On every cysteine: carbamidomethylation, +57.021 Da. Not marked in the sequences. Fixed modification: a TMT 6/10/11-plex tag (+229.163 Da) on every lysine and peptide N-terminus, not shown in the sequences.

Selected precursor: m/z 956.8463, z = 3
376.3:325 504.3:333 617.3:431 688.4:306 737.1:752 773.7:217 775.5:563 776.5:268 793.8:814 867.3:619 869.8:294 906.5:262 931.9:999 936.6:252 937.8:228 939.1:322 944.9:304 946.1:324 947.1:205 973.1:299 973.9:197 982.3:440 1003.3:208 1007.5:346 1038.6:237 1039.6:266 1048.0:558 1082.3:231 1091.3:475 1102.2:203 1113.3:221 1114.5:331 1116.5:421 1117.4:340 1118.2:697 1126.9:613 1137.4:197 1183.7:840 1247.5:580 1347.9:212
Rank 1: KFGYTCEQLFETMSALQK (99%)
Molecular formula: C121[13C]12H209N26[15N]3O36S2
Calculated monoisotopic mass: 2867.5170 Da
Precursor error: +0.0 ppm
Share of listed intensity explained: 63%
Bond coverage: 11 of 17
Protein's organism: Saccharomyces cerevisiae
Neutral mass: 2867.517 Da
Stretches of unproven order: K1-G3, Y4-Q8
Fragment ions:
y1: 376.3
y2: 504.3
y3: 617.3
y4: 688.4
y5: 775.5
y6: 906.5
y7: 1007.5
y15^2+: 1039.6
b8^2+: 737.1
b9^2+: 793.8
b10^2+: 867.3
b11^2+: 931.9
b12^2+: 982.3
b13^2+: 1048.0
b14^2+: 1091.3
b15^2+: 1126.9
b17^2+: 1247.5
b4-H2O: 936.6
b12-H2O^2+: 973.1
b14-H2O^2+: 1082.3
b13-H2O^2+ or b5-NH3: 1038.6
y5 iso1: 776.5

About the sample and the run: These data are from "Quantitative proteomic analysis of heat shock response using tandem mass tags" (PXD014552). The sample was obtained from Saccharomyces cerevisiae. Sample details: run type: fraction series; method: TMT 2-plex, multinotch SPS-MS3, Orbitrap Fusion; fraction: super-fraction 6. Expect fragment mass errors of up to 0.5 m/z.